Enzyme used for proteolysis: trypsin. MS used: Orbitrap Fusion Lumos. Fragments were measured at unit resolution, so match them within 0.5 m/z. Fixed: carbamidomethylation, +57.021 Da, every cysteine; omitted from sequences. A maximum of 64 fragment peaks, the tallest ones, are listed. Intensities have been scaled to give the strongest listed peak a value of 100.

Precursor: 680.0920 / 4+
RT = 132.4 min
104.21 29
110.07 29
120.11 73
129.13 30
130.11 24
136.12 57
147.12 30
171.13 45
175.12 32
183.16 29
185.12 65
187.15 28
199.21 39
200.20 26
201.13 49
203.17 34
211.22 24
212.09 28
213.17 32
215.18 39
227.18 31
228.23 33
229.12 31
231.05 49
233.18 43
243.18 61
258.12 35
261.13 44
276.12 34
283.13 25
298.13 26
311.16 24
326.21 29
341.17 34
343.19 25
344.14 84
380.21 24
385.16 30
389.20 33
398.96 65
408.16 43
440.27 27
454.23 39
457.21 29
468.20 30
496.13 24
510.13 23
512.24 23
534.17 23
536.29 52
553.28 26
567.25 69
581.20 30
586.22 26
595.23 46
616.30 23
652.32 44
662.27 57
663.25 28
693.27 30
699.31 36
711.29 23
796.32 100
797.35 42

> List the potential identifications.
DDLLEVAMELEHIALNDPYFIEK
Confidence: near certain

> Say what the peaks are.
- 110.07: imm H
- 120.11: imm F
- 129.13: y1-H2O
- 136.12: imm Y
- 147.12: y1
- 231.05: b2
- 276.12: y2
- 326.21: b3-H2O
- 344.14: b3
- 389.20: y3
- 457.21: b4
- 536.29: y4
- 586.22: b5
- 662.27: y11++
- 699.31: y5
- 796.32: y6
- 797.35: y6 isotope

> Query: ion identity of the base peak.
The signal at m/z 796.32 is annotated y6: the last 6 residues (PYFIEK), charge 1+.

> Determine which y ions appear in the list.
y1, y2, y3, y4, y5, y6 and y11.

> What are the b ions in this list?
b2, b3, b4 and b5.